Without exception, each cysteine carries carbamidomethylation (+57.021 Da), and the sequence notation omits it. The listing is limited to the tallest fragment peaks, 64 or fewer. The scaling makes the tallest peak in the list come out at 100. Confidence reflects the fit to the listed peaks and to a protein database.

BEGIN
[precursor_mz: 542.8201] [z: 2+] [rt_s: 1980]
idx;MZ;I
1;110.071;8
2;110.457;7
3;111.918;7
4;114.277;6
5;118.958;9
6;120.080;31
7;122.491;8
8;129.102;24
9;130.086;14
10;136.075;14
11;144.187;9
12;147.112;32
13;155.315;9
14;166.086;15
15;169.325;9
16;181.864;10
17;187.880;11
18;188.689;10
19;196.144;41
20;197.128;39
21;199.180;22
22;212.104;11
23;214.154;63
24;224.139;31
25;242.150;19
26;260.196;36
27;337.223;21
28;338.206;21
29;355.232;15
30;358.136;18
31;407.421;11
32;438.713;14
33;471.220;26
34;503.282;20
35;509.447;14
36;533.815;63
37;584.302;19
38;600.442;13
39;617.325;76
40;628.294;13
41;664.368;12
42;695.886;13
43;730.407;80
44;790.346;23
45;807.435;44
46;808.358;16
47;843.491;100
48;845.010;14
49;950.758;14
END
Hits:
- QLLINNEIK: confident
Modifications: none | Formula: C48H85N13O15 | Mass error: -2.9 ppm | Explained intensity: 61% | Protein match: Sensory/regulatory protein RpfC (Fjoh_4715, A5FAQ9) | Neutral mass: 1083.626 Da
Labelled peaks:
147.112 y1
260.196 y2
503.282 y4
617.325 y5
730.407 y6
843.491 y7
242.150 b2
355.232 b3
129.102 y1-H2O
130.086 y1-NH3
224.139 b2-H2O
337.223 b3-H2O
338.206 b3-NH3
807.435 b7-H2O
214.154 a2
533.815 parent-H2O^2
358.136 int(NNE)
471.220 int(INNE)

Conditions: Organism(s): Flavobacterium johnsoniae UW101. Sample conditions: strain: UW101; extract: SDS-PAGE gel bands, trypsin digest. The protease here was trypsin. Acquisition instrument: Orbitrap Fusion Lumos.